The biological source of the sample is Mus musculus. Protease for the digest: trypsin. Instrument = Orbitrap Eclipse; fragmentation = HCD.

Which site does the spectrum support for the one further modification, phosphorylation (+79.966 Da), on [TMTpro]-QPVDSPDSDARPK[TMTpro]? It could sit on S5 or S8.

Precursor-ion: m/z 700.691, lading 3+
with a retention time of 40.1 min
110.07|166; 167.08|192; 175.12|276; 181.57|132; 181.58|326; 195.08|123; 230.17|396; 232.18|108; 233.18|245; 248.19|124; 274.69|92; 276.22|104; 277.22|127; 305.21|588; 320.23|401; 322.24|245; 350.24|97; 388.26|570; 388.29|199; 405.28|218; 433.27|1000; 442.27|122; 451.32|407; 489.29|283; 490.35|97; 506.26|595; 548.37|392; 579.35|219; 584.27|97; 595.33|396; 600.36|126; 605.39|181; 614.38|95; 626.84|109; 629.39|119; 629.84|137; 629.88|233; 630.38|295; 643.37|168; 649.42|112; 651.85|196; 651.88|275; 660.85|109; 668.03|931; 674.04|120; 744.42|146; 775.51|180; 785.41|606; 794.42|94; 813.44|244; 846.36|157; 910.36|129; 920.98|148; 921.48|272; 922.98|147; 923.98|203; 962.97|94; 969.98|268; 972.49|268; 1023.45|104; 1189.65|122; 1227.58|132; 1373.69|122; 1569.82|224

y6^2+ at 489.29, y8^2+ at 595.33 and y8 at 1189.65 can be explained by S5 but not by S8. The site is S5, that is, [TMTpro]-QPVDS[Phospho]PDSDARPK[TMTpro].

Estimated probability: 99%
Interpreted peaks: [(274.69, "y2^2+"), (305.21, "intact tag"), (388.26, "y4^2+"), (405.28, "a1"), (433.27, "b1"), (451.32, "y1"), (489.29, "y6^2+"), (548.37, "y2"), (595.33, "y8^2+"), (629.39, "b3"), (629.84, "y9-98^2+"), (668.03, "precursor-98^3+"), (744.42, "b4"), (775.51, "y4"), (785.41, "y12-98^2+"), (813.44, "b5-98"), (1189.65, "y8"), (1227.58, "b9-98"), (1373.69, "y10-98"), (1569.82, "y12-98")]